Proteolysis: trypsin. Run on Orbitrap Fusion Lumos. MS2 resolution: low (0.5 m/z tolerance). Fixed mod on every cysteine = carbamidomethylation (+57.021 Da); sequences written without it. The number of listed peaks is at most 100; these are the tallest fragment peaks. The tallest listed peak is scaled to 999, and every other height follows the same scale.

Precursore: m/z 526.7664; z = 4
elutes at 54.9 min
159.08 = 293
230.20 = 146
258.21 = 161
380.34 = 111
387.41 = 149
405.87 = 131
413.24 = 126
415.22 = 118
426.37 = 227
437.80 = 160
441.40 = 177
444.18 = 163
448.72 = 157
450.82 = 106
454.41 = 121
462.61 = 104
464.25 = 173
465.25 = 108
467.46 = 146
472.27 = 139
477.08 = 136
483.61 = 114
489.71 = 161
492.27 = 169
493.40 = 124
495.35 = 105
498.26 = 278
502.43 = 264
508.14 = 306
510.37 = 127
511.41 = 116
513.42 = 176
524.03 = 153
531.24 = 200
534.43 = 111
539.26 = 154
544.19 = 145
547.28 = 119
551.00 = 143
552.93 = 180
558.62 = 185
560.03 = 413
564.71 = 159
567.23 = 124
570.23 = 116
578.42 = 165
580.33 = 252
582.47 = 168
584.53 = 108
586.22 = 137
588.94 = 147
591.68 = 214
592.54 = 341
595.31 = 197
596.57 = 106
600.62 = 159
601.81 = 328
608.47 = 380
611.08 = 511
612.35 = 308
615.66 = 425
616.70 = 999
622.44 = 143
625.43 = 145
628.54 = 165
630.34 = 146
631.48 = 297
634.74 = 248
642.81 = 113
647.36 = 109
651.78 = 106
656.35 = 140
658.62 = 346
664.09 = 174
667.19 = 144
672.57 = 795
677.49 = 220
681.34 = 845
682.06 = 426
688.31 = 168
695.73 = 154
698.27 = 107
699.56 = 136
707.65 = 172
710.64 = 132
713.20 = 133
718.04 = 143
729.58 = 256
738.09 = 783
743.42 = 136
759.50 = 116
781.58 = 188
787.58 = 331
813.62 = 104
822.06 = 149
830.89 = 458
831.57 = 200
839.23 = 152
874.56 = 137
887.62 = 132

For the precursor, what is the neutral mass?
In daltons, 2103.036, from (m/z − 1.00728) × 4.

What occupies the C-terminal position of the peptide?
R, that is, arginine.

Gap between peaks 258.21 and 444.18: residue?
The match is tryptophan (W): gap 185.97, residue mass 186.08.

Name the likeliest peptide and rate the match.
WAWSVIENDEDKSQKLR
Assignment confidence: 99%
Could also be: nothing close

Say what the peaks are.
b2 at 258.21, b3 at 444.18, y8^2 at 502.43, b4 at 531.24, y9^2 at 560.03, b5-18 at 612.35, b10^2 at 615.66, y10^2 or y15^3 at 616.70, b5 at 630.34, y5 at 631.48, y11^2 at 681.34, y12^2 at 738.09, b6 at 743.42, y6 at 759.50, y13^2 at 787.58, y14^2 at 830.89, y7 at 874.56